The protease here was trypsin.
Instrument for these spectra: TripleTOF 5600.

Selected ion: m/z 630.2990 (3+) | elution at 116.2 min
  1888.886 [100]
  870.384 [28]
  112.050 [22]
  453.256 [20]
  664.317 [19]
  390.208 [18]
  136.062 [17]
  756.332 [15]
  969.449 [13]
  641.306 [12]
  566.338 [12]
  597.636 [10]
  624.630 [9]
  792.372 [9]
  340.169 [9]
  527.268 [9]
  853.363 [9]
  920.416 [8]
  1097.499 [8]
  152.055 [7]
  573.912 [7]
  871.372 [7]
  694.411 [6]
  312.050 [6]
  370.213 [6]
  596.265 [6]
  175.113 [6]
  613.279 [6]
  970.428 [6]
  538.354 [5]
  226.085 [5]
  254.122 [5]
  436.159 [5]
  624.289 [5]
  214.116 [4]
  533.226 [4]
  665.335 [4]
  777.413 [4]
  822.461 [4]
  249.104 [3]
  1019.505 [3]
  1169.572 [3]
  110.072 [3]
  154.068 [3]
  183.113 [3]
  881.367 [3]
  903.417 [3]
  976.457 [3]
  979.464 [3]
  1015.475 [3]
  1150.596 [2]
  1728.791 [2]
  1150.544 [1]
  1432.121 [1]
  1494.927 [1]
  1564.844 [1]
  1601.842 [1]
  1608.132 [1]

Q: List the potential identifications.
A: NRS[Phospho]LIQQVNDNHQSR (confidence 0.99)

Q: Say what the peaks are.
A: 390.21 y3; 527.27 y4; 641.31 y5; 756.33 y6; 870.38 y7; 969.45 y8; 1097.50 y9; 613.28 y10²⁺; 664.32 b5; 792.37 b6; 1019.51 b8; 853.36 y7-NH3; 254.12 b2-NH3; 340.17 b3-H3PO4; 453.26 b4-H3PO4; 533.23 b4-H2O; 566.34 b5-H3PO4; 694.41 b6-H3PO4; 822.46 b7-H3PO4; 903.42 b7-NH3; 1150.60 b10-H3PO4; 597.64 precursor-H3PO4³⁺; 624.29 precursor-H2O³⁺; 624.63 precursor-NH3³⁺; 214.12 int. VN; 110.07 imm H

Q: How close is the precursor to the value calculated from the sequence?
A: m/z calculated: 630.2973. Resulting error: +2.7 ppm.

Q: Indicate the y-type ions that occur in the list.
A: y3, y4, y5, y6, y7, y8, y9 and y10.

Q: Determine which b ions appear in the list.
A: b5, b6 and b8.